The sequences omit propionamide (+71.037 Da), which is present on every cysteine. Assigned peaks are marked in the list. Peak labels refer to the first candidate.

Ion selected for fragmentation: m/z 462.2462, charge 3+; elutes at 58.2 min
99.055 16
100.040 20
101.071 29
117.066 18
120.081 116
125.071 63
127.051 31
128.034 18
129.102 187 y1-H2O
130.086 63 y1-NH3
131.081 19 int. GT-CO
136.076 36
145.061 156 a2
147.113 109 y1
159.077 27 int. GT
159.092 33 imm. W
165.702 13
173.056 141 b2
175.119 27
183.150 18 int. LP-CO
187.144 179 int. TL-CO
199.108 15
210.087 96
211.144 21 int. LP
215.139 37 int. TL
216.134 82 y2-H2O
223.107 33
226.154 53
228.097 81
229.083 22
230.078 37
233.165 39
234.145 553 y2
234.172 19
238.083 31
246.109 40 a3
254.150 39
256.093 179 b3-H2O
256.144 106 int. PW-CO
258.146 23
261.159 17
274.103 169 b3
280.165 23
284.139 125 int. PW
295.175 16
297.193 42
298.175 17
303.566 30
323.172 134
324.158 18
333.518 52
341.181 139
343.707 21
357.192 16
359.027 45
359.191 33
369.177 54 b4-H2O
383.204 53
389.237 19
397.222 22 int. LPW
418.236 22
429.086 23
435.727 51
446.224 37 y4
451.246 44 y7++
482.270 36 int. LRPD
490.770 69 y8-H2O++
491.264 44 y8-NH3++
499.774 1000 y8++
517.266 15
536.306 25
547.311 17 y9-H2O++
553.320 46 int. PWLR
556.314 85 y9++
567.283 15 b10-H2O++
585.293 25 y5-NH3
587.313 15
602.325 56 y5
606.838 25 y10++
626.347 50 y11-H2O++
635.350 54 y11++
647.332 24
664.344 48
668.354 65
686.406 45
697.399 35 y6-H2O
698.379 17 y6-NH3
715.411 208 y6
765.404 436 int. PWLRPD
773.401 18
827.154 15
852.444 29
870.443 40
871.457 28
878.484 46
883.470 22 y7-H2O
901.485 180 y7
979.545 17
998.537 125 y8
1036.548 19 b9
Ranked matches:
1. N[Deamidated]GTLPWLRPDSK (prob. 0.99)
Formula: C62H97N17O19; Bonds covered: 11 of 11; From protein: S-adenosylmethionine synthase (MAT2A, A0A3Q1MZ37); Residues: 170-181; Organism: Bos taurus; Observed mass: 1383.717 Da; Order not shown by the fragments: none

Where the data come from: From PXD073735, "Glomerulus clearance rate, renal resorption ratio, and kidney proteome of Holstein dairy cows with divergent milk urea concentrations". The analysed material came from Bos taurus. Recorded for this sample: strain: German Holstein; material: kidney cortex and medulla; medium: total mixed ration, 15% crude protein. Protein digestion was performed with trypsin. The spectra were recorded on Q Exactive HF.